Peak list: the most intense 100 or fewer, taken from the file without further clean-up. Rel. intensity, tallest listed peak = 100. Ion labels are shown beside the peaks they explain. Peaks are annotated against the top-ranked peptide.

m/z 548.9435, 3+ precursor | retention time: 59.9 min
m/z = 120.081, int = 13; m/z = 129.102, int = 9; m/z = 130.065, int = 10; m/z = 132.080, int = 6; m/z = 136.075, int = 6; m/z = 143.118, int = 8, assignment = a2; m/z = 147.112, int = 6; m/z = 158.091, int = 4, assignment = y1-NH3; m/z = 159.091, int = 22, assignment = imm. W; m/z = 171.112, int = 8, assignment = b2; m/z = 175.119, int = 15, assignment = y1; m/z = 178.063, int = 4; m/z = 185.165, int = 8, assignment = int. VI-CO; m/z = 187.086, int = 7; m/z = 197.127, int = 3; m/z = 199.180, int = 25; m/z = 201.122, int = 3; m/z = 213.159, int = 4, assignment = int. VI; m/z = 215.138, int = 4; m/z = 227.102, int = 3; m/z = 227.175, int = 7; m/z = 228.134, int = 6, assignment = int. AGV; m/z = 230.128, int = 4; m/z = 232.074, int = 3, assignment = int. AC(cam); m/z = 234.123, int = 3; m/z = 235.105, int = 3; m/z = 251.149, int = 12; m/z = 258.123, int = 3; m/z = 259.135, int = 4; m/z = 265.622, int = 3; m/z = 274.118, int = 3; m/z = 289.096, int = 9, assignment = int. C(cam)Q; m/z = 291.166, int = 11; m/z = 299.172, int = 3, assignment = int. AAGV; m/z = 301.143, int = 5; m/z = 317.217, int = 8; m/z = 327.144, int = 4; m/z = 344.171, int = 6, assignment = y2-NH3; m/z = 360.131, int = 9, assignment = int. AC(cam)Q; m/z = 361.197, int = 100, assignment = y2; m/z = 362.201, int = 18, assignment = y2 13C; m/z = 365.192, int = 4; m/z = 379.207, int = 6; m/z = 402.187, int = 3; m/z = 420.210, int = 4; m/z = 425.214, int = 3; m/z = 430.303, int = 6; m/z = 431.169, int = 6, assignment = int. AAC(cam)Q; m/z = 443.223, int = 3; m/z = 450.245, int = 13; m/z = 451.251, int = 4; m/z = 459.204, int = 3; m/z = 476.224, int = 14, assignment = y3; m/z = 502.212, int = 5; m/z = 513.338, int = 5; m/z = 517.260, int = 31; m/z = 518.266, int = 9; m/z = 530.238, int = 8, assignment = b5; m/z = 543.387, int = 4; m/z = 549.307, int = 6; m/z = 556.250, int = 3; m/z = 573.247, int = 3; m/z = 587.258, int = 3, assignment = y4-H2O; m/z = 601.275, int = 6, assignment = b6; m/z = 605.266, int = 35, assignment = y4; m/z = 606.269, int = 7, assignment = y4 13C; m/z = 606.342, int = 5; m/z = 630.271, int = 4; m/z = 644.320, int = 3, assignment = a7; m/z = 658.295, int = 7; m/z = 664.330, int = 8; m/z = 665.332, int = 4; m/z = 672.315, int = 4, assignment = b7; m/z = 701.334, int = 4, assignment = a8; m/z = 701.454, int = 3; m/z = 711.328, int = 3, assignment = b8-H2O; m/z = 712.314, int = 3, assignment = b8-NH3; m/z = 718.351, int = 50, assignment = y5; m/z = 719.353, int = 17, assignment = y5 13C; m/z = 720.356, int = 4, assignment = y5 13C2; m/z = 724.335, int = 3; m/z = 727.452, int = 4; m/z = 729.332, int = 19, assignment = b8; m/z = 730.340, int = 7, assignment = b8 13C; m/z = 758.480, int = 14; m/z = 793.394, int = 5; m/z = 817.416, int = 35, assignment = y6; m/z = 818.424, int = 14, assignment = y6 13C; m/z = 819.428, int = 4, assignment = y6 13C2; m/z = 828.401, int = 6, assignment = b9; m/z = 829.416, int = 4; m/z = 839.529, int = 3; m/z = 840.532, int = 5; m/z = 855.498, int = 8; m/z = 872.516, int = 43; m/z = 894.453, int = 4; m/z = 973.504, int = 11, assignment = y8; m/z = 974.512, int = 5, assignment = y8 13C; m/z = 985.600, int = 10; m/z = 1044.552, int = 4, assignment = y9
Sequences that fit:
1. VAAC(cam)QAAGVVIEDWR (0.99)
Formula: C71H113N21O22S
Precursor error: -0.2 ppm
Backbone bonds with an ion: 11 of 14
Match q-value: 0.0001
Protein match: IgGFc-binding protein (FCGBP, Q9Y6R7)
Protein's organism: Homo sapiens
Order not shown by the fragments: V1-A2, A3-Q5

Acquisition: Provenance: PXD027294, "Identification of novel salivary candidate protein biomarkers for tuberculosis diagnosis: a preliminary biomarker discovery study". Source species: Homo sapiens. Saliva from people presenting with symptoms suggestive of tuberculosis was profiled by label-free shotgun proteomics to find candidate diagnostic protein biomarkers. Eleven confirmed TB cases were age-matched with eleven patients with other respiratory diseases, and pooled TB and non-TB samples were also run. Sample details: material: saliva. Proteins were proteolysed with trypsin. The mass spectrometer used was Q Exactive, with HCD as the fragmentation method.